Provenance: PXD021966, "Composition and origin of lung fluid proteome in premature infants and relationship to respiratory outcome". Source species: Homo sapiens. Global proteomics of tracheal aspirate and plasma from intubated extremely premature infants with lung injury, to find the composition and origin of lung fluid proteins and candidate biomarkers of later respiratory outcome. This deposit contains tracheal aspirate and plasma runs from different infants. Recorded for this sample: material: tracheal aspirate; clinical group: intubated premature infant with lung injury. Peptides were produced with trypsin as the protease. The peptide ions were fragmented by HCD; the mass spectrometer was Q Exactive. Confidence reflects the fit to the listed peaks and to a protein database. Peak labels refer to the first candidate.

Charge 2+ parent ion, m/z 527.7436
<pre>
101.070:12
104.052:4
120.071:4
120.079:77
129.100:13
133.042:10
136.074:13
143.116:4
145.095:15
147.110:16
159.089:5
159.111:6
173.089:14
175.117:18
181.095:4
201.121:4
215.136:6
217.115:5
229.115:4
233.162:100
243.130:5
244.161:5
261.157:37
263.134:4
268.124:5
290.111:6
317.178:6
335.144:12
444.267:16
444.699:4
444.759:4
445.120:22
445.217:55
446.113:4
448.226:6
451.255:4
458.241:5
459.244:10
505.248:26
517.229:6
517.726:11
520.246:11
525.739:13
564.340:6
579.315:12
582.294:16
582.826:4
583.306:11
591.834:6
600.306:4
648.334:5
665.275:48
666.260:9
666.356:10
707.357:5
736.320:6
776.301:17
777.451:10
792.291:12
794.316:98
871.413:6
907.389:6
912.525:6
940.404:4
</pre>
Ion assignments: 120.079 -> Imm-F | 133.042 -> Imm-C(cam) | 175.117 -> y1 | 215.136 -> int(LE-CO) | 233.162 -> a2 | 243.130 -> int(LE) | 261.157 -> b2 | 335.144 -> y2 | 448.226 -> y3 | 505.248 -> y4 | 665.275 -> y5 | 776.301 -> y6-H2O | 794.316 -> y6 | 907.389 -> y7
Top candidate: FLEC[+57.0215]GIC[+57.0215]R, probability 0.99
Modifications: carbamidomethylation on C4 and carbamidomethylation on C7; Chemical formula: C44H71N13O13S2; Monoisotopic mass: 1053.4736 Da; Mass error: -0.9 ppm; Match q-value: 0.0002; From protein: Integrin beta-2 (ITGB2, P05107); Protein positions: 464-471; Termini: one end was not made by the enzyme; Order not fixed by the main ion series: none